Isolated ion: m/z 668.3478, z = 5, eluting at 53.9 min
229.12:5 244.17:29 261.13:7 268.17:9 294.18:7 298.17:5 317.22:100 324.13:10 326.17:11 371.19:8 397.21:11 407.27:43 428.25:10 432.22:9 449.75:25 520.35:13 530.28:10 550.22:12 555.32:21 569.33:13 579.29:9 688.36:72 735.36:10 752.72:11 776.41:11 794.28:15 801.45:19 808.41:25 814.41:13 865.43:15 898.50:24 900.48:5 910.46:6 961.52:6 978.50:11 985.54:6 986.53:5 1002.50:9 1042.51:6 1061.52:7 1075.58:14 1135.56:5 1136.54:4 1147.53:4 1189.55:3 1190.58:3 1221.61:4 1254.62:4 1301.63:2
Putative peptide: APVETAQPAHPSPVSVSM(+15.99)KPDLPSPLSSQAAPK
ID confidence: 90%
Modifications: oxidation on M18
Matched intensity: 38%
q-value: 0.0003
Protein match: Msx2-interacting protein (Spen, Q62504)
Protein positions: 3402-3434
Species: Mus musculus
Neutral mass: 3336.703 Da
Residues whose order the peaks leave open: A1-V3, T5-H10, P11-V14, V16-L22, S27-A31, P32-K33
Annotated peaks: 244.17 [y2], 268.17 [b3], 298.17 [y3-NH3], 326.17 [internal PVE], 371.19 [internal SPVS], 397.21 [b4], 449.75 [y9²⁺], 688.36 [y7], 735.36 [b15²⁺], 752.72 [b22³⁺], 801.45 [y8], 898.50 [y9], 978.50 [y19²⁺], 985.54 [y10], 1002.50 [b10]

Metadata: Species sampled: Mus musculus. Experimental condition: material: nuclear extract; extract: GFP-trap immunoprecipitate. The protease used was trypsin. Instrument: Q Exactive HF-X; fragmentation: HCD.